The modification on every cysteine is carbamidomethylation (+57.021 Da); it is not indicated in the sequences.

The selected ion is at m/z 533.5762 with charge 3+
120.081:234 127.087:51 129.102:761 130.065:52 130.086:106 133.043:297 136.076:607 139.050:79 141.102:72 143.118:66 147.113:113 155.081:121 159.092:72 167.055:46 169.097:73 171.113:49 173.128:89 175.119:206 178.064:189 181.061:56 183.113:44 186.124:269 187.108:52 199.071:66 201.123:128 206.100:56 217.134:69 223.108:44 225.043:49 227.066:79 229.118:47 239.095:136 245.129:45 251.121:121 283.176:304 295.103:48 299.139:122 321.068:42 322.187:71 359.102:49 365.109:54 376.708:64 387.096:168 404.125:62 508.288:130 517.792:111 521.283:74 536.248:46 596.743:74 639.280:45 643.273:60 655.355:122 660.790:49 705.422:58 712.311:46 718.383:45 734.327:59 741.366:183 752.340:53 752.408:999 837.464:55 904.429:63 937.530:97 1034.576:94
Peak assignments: 120.08: imm. F; 133.04: imm. C(cam); 175.12: y1; 227.07: b2-H2O; 283.18: int(PGK); 322.19: y2; 376.71: y6²⁺; 387.10: b3-H2O; 508.29: y4; 517.79: y9²⁺; 655.36: y5; 752.41: y6; 937.53: y8; 1034.58: y9
First choice: EDCCPGKPFSVFR 99%
PTMs: only the fixed ones; Chemical formula: C69H103N19O21S2; Calculated mass: 1597.7017 Da; Error: +3.1 ppm; Share of listed intensity explained: 37%; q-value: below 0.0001; From protein: Leucine--tRNA ligase, cytoplasmic (LOC127363473, A0A8C4GK88); Observed mass: 1597.707 Da

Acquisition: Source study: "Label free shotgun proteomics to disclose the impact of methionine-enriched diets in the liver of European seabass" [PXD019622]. Source species: Dicentrarchus labrax. Experimental condition: material: liver; time: 85 days of feeding. Digestion was done with trypsin. Which instrument? Q Exactive.